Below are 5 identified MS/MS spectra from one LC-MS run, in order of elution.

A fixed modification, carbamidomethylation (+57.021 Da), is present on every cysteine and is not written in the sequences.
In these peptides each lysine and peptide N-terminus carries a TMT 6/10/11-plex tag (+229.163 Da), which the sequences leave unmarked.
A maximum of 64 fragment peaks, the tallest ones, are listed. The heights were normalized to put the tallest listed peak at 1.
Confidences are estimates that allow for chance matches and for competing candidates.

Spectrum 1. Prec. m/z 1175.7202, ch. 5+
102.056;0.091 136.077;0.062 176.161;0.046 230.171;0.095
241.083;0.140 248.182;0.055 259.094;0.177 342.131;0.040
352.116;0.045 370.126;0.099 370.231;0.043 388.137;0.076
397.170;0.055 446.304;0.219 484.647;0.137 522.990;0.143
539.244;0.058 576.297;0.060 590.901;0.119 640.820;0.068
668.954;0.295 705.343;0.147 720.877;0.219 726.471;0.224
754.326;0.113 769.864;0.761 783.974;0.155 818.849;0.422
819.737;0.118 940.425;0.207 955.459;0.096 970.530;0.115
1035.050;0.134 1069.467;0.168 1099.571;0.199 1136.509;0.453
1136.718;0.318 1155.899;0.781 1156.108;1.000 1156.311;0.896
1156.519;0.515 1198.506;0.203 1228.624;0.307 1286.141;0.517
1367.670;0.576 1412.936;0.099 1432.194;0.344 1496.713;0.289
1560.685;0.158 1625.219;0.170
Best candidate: S[+79.9663]AAGS[+79.9663]EKEEEPEDEEEEEEEEEYDEEEEEEDDDRPPKKPR with an M+2 precursor
ID confidence: 0.99
Modified residues: phosphorylation on S1 and phosphorylation on S5
Molecular formula: C225[13C]16H369N53[15N]4O108P2
Bond coverage: 16 of 39
Residues the ladder does not order: G4-E9, P11-E20, E29-D31, P35-R40
Marked peaks:
- 590.901: y6(2+)
- 668.954: y7(2+)
- 446.304: y7(3+)
- 726.471: y8(2+)
- 484.647: y8(3+)
- 783.974: y9(2+)
- 522.990: y9(3+)
- 970.530: y12(2+)
- 1035.050: y13(2+)
- 1099.571: y14(2+)
- 1228.624: y16(2+)
- 1286.141: y17(2+)
- 1367.670: y18(2+)
- 1432.194: y19(2+)
- 1496.713: y20(2+)
- 1412.936: y30(3+)
- 397.170: b1
- 539.244: b3
- 754.326: b9(2+)
- 818.849: b10(2+)
- 370.231: b2-H3PO4
- 576.297: b7-H3PO4(2+)
- 640.820: b8-H3PO4(2+)
- 705.343: b9-H3PO4(2+)
- 769.864: b10-H3PO4(2+)
- 940.425: b13-H3PO4(2+)
- 1069.467: b15-H3PO4(2+)
- 1198.506: b17-H3PO4(2+)
- 241.083: internal-EE-H2O
- 259.094: internal-EE
- 342.131: internal-PED
- 370.126: internal-EEE-H2O
- 388.137: internal-EEE
- 102.056: imm. E
- 136.077: imm. Y
- 230.171: whole tag

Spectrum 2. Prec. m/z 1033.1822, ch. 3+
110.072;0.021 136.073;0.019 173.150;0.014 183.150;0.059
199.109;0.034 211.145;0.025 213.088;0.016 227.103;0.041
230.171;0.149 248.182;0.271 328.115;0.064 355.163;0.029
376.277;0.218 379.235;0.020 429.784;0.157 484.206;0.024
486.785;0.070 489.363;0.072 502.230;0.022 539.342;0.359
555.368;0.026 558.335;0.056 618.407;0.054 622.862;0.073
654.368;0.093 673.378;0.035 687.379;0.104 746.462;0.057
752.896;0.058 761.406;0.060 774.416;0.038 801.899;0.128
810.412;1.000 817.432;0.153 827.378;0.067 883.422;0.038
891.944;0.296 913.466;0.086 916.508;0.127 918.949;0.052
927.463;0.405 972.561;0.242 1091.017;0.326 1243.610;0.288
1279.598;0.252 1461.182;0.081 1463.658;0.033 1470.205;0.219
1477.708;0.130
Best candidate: KRDQEEEMDYAPDDVYDYK with an M+1 precursor
ID confidence: 0.99
Modified residues: only the fixed ones
Molecular formula: C127[13C]12H209N28[15N]3O46S
Bond coverage: 13 of 18
Residues the ladder does not order: K1-D3, Q4-E5, P12-D14
Marked peaks:
- 376.277: y1
- 539.342: y2
- 654.368: y3
- 817.432: y4
- 916.508: y5
- 1243.610: y8
- 1477.708: y10
- 429.784: b3(2+)
- 558.335: b5(2+)
- 622.862: b6(2+)
- 687.379: b7(2+)
- 752.896: b8(2+)
- 810.412: b9(2+)
- 891.944: b10(2+)
- 927.463: b11(2+)
- 1091.017: b14(2+)
- 1279.598: b17(2+)
- 801.899: b9-NH3(2+)
- 918.949: b11-NH3(2+)
- 213.088: internal-PD
- 328.115: internal-PDD
- 230.171: whole tag

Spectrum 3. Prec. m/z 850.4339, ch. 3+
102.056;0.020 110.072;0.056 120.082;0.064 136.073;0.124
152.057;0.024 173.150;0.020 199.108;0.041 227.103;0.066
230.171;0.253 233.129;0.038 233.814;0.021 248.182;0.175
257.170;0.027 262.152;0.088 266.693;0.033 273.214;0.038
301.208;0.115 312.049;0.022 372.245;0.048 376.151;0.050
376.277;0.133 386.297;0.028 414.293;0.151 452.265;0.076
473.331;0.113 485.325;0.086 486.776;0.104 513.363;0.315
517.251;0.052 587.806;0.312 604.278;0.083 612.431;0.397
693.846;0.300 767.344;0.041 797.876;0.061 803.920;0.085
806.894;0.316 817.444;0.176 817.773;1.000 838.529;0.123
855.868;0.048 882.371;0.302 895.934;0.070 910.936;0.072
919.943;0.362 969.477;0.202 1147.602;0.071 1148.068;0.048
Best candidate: ALVVPEPEPDSDS[+79.9663]NQERK with an M+1 precursor
ID confidence: 0.90
Next best: ALVVPEPEPDS[+79.9663]DSNQERK with an M+1 precursor, 0.05
The site of the modification is ambiguous.
Modified residues: phosphorylation on S13
Molecular formula: C100[13C]8H177N26[15N]2O40P
Bond coverage: 8 of 17
Residues the ladder does not order: P5-E6, P7-S13, N14-E16
Marked peaks, taking the likeliest candidate:
- 376.277: y1
- 266.693: y2(2+)
- 452.265: y5(2+)
- 301.208: b1
- 414.293: b2
- 513.363: b3
- 612.431: b4
- 838.529: b6
- 486.776: y6-H3PO4(2+)
- 587.806: y8-H3PO4(2+)
- 693.846: y10-H3PO4(2+)
- 806.894: y12-H3PO4(2+)
- 919.943: y14-H3PO4(2+)
- 969.477: y15-H3PO4(2+)
- 273.214: a1
- 386.297: a2
- 817.444: precursor-H3PO4(3+)
- 199.108: internal-PE-CO
- 227.103: internal-PE
- 102.056: imm. E
- 230.171: whole tag
- 817.773: precursor-H3PO4(3+) 13C

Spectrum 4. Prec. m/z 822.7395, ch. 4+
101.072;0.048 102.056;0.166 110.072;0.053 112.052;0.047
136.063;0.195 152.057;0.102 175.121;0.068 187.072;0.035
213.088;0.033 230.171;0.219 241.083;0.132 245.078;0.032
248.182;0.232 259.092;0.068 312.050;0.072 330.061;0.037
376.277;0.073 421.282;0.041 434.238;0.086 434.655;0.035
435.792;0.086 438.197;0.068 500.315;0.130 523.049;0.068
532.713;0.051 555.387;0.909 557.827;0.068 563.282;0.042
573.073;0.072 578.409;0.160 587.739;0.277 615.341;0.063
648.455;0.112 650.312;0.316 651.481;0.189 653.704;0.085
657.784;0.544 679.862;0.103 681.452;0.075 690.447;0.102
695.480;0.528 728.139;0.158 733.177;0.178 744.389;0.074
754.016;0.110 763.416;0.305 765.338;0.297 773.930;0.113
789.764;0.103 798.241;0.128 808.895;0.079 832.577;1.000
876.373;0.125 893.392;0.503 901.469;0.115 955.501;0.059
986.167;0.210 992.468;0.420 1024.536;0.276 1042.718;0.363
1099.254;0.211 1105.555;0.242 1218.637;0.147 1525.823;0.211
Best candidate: KKKPPVS[+79.9663]PPLLLVQDSETTGR with an M+1 precursor
ID confidence: 0.99
Modified residues: phosphorylation on S7
Molecular formula: C134[13C]16H257N32[15N]4O42P
Bond coverage: 11 of 20
Residues the ladder does not order: K1-K3, P4-S7, P8-L10, T18-G20
Marked peaks:
- 175.121: y1
- 434.238: y4
- 563.282: y5
- 650.312: y6
- 765.338: y7
- 893.392: y8
- 992.468: y9
- 1105.555: y10
- 1218.637: y11
- 1525.823: y14
- 763.416: y14(2+)
- 651.481: b3(2+)
- 434.655: b3(3+)
- 690.447: b10(3+)
- 728.139: b11(3+)
- 876.373: y8-NH3
- 438.197: y8-H2O(2+)
- 832.577: b7-H3PO4(2+)
- 986.167: b10-H3PO4(2+)
- 1042.718: b11-H3PO4(2+)
- 1099.254: b12-H3PO4(2+)
- 421.282: internal-PPLL
- 101.072: imm. Q
- 102.056: imm. E
- 230.171: whole tag

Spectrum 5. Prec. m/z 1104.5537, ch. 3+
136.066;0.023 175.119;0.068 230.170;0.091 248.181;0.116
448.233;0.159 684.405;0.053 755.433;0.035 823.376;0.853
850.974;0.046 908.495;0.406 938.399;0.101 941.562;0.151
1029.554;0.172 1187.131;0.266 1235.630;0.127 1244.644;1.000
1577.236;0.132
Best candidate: VRVLEDEEGSKDIELSDDPYDCIR with an M+1 precursor
ID confidence: 0.90
Modified residues: only the fixed ones
Molecular formula: C135[13C]8H230N34[15N]2O51S
Bond coverage: 8 of 23
Residues the ladder does not order: V1-D6, E7-K11, I13-E14, L15-D17, P19-D21, C22-I23
Marked peaks:
- 175.119: y1
- 448.233: y3
- 823.376: y6
- 938.399: y7
- 941.562: b6
- 850.974: b11(2+)
- 908.495: b12(2+)
- 1029.554: b14(2+)
- 1187.131: b17(2+)
- 1244.644: b18(2+)
- 1235.630: b18-H2O(2+)
- 230.170: whole tag

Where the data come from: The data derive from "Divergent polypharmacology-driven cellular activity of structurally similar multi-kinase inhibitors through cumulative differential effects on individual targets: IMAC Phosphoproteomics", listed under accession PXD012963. This sample is of Homo sapiens origin. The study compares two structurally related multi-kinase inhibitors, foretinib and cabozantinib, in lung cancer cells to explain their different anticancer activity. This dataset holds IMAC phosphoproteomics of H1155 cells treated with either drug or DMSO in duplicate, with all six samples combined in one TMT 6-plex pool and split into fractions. enzyme=trypsin. Spectrometer: Q Exactive.